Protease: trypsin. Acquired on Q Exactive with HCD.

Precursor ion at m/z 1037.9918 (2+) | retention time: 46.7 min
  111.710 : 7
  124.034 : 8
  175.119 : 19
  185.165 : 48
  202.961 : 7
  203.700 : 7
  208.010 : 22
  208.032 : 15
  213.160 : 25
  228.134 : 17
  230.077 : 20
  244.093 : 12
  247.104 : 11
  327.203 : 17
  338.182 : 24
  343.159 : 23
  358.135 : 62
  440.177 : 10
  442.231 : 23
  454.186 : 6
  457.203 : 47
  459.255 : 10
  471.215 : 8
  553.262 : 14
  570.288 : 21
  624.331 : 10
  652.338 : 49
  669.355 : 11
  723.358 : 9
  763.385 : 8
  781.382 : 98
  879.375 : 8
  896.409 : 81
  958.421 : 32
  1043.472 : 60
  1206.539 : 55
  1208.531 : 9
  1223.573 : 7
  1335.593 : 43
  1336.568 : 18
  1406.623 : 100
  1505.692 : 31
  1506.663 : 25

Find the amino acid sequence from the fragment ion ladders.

Neutral precursor mass: 2073.969 Da, from m/z 1037.9918 at charge 2+.

From the C-terminus, the y series, with water plus one proton (19.018) as its origin:
y1 175.119: +156.101 = R
y2 338.182: +163.063 = Y
y(n) 652.338: +314.156 = maybe K + W, or Q + W; order not shown
y(n) 781.382: +129.044 = E
y(n) 896.409: +115.027 = tentatively D
y(n) 1043.472: +147.063 = F
y(n) 1206.539: +163.067 = Y
y(n) 1335.593: +129.054 = E
y(n) 1406.623: +71.030 = A
y(n) 1505.692: +99.069 = V
From the last y ion to the intact peptide (MH+): 569.28 = residues left unassigned

Take a proton (1.007) as the start and read the b series from the N-terminus:
b2 213.160: +212.153 = maybe L/I + V; order not shown
b3 327.203: +114.043 = N
b4 442.231: +115.028 = D
b5 570.288: +128.057 = Q
b6 669.355: +99.067 = V

Putting the steps together: <gap 212.153>NDQVAEYF<gap 115.027>E<gap 314.156>YR. This is not a full sequence.

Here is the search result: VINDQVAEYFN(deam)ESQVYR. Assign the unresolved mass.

VI accounts for the 212.153 gap (calc. 212.152).
N(deam) accounts for the 115.027 gap (calc. 115.027).
SQV accounts for the 314.156 gap (calc. 314.159).
Its calculated mass is 2073.964 Da, and the precursor gives 2073.969.

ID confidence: near certain, 99%
Fragment ions: 175.119 y1; 185.165 a2; 213.160 b2; 228.134 int(IN); 230.077 int(ND); 244.093 int(DQ); 327.203 b3; 338.182 y2; 343.159 int(IND); 358.135 int(NDQ); 442.231 b4; 457.203 int(NDQV); 553.262 b5-NH3; 570.288 b5; 652.338 y5; 669.355 b6; 781.382 y6; 879.375 y7-NH3; 896.409 y7; 1043.472 y8; 1206.539 y9; 1335.593 y10; 1406.623 y11; 1505.692 y12